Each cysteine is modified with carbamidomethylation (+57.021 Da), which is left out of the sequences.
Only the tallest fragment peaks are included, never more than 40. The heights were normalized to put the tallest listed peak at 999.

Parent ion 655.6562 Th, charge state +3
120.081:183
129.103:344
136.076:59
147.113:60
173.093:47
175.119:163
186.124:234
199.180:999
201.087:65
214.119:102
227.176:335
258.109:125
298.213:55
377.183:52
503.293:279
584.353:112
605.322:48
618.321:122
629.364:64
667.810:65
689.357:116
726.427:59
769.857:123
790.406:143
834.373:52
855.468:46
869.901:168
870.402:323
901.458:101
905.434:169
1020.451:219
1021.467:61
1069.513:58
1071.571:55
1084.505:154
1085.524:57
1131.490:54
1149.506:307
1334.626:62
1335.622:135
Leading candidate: LIAEGFGKEDDTADSQLR (very strong, 99%)
PTMs: none; Elemental formula: C83H133N23O32; Precursor error: -1.0 ppm; Intensity explained: 74%; From protein: Clathrin/coatomer adaptor adaptin-like N-terminal domain-containing protein (A0A3Q7HT18); Protein positions: 206-223; Measured neutral mass: 1963.947 Da; Residues whose order the peaks leave open: G5-F6, G7-K8, S15-L17
Identified fragments: 175.119 [y1], 503.293 [y4], 618.321 [y5], 689.357 [y6], 790.406 [y7], 905.434 [y8], 1020.451 [y9], 1149.506 [y10], 1334.626 [y12], 667.810 [y12++], 769.857 [y14++], 834.373 [y15++], 869.901 [y16++], 227.176 [b2], 298.213 [b3], 1131.490 [y10-H2O], 199.180 [a2], 173.093 [internal-TA], 186.124 [internal-GK], 201.087 [internal-AE], 258.109 [internal-AEG], 120.081 [imm F], 870.402 [y16++ isotope]

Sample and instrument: The sample was sourced from Solanum lycopersicum. Sample conditions: strain: Micro-Tom; material: stamens from 10 mm floral buds. Proteolysis was carried out with trypsin. Analysis was carried out on Q Exactive.